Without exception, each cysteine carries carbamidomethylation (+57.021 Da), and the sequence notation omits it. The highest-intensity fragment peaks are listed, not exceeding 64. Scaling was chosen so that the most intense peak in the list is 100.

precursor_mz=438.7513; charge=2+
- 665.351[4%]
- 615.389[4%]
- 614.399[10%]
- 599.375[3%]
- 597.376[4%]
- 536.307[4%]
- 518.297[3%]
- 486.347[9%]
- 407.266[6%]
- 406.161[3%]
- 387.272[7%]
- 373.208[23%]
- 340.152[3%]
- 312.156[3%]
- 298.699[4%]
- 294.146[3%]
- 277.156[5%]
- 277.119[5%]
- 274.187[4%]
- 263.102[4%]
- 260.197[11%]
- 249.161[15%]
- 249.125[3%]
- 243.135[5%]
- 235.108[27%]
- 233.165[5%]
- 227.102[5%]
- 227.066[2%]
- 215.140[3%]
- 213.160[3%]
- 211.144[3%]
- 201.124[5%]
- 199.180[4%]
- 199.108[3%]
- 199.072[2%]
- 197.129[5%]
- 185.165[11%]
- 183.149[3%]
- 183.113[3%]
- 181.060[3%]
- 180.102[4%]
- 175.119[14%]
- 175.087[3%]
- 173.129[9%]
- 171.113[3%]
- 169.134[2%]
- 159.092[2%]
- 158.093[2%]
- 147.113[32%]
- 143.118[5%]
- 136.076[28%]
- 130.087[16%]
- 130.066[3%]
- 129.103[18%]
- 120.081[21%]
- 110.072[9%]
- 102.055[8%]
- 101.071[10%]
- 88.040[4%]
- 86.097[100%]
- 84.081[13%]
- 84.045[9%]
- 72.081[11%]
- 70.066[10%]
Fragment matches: 175.12 = y1 +R; 274.19 = y2 +V; 387.27 = y3 +L; 614.40 = y5 +QV; 263.10 = b2 +DF; 158.09 = y1-NH3; 597.38 = y5-NH3; 88.04 = a1; 235.11 = a2; 72.08 = imm(V); 84.05 = imm(Q-NH3); 86.10 = imm(L/I); 101.07 = imm(Q); 120.08 = imm(F)
Top hit: DFQVLVR
Estimated confidence: 95%
Modified residues: none
Molecular formula: C40H65N11O11
Explained intensity: 40%
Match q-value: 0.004
Source protein: ATPase morc-1 (morc-1, Q23243)
Residues: 430-436
Measured neutral mass: 875.488 Da
Order not shown by the fragments: D1-F2, Q3-V4

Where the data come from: Organisms in this study: Caenorhabditis elegans and Homo sapiens. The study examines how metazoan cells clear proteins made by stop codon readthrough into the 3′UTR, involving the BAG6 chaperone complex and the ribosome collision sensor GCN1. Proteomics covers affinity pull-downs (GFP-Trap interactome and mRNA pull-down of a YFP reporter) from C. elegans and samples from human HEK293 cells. Protein digestion was performed with trypsin. Instrument = Q Exactive HF; fragmentation = HCD.